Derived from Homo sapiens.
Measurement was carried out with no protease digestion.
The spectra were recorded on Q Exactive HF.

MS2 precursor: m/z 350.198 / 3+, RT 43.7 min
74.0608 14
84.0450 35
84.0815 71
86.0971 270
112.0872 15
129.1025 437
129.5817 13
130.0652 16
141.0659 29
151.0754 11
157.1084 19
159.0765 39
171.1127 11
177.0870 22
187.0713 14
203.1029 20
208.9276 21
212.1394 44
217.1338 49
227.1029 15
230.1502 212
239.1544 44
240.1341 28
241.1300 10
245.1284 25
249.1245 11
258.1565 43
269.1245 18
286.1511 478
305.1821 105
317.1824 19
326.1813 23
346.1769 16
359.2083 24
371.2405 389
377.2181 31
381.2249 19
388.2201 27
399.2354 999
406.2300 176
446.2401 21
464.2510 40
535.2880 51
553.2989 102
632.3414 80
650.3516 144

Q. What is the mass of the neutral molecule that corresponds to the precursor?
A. 1047.572 Da; that is (m/z − 1.00728) times 3.

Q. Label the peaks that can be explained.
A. 177.0870 (y2) | 305.1821 (y3) | 406.2300 (y4) | 553.2989 (y5) | 650.3516 (y6) | 286.1511 (b2) | 399.2354 (b3) | 159.0765 (y2-H2O) | 388.2201 (y4-H2O) | 535.2880 (y5-H2O) | 632.3414 (y6-H2O) | 269.1245 (b2-NH3) | 381.2249 (b3-H2O) | 240.1341 (b4-NH3²⁺) | 258.1565 (a2) | 371.2405 (a3) | 212.1394 (TK-H2O internal) | 217.1338 (PF-CO internal) | 230.1502 (TK internal) | 245.1284 (PF internal) | 249.1245 (FT internal) | 317.1824 (TKS internal) | 346.1769 (PFT internal) | 359.2083 (FTK-H2O internal) | 377.2181 (FTK internal) | 464.2510 (FTKS internal) | 74.0608 (imm(T)) | 84.0450 (imm(E-H2O)) | 84.0815 (imm(K-NH3)) | 86.0971 (imm(L/I)) | 112.0872 (imm(R-NH3))

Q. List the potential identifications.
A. RELPFTKSA
Assignment confidence: 0.99